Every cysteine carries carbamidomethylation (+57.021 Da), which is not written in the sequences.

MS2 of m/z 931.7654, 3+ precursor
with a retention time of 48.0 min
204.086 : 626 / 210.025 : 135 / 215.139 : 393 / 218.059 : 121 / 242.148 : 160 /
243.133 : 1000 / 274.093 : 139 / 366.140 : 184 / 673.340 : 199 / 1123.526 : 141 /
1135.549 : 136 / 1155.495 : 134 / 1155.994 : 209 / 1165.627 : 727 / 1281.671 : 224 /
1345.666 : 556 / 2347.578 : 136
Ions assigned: 1135.549 -> y_10; 1345.666 -> y_12 +PL; 673.340 -> y_12++; 1155.495 -> y_21++; 243.133 -> b_2 +LE; 1281.671 -> y_12-CH4SO; 215.139 -> a_2; 218.059 -> internal-GC; 242.148 -> internal-LQ; 1155.994 -> y_21++ iso1
Proposed sequence: LELQGCEVNGCSTPLGM[Oxidation]ENGKIENK
P(correct): 60%
Neutral mass: 2792.274 Da

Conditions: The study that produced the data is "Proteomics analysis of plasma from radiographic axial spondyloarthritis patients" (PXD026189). This sample is of Homo sapiens origin. Sample conditions: material: depleted plasma; time: baseline; treatment: none (pre-treatment); clinical group: axial spondyloarthritis, responder. Proteolysis: trypsin. The instrument was Q Exactive HF.